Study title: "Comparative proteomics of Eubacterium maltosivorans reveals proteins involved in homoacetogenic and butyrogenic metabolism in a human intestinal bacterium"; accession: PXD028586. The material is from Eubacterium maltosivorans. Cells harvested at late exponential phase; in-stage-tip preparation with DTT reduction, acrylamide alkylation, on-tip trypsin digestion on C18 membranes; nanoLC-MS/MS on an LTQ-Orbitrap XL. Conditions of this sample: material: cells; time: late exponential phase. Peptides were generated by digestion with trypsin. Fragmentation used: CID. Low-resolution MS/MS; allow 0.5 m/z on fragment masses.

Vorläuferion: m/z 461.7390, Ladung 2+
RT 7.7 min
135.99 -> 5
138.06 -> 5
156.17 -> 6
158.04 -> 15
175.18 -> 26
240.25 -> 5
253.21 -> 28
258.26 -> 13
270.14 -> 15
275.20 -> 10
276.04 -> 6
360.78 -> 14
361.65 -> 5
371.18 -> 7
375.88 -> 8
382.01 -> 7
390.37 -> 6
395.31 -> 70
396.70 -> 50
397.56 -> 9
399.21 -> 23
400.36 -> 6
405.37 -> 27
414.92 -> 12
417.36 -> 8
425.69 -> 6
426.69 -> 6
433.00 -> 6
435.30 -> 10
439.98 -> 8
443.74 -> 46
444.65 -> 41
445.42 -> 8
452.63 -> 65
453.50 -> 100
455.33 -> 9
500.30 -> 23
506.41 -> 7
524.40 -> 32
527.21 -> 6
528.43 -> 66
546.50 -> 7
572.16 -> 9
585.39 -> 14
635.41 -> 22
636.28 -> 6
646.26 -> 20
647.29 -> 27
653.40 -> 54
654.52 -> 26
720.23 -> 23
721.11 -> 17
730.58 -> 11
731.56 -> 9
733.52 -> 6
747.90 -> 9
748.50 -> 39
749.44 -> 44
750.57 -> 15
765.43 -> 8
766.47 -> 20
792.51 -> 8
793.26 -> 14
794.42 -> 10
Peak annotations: 175.18 y1; 395.31 y3; 524.40 y4; 653.40 y5; 405.37 y6++; 399.21 b3; 528.43 b4; 585.39 b5; 748.50 b6; 506.41 y4-H2O; 635.41 y5-H2O; 792.51 y6-NH3; 253.21 b2-NH3; 452.63 precursor-H2O++; 400.36 b3 M+1; 654.52 y5 M+1
Assignment: LREEGYR
Estimated probability: 99%
Modifications: none
Share of listed intensity explained: 41%
Bond coverage: 6 of 6
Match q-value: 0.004
Protein match: 3-methyl-2-oxobutanoate dehydrogenase subunit VorB (CPZ25_019420, A0A4P9CEP2)
Residues: 267-273
Organism: Eubacterium maltosivorans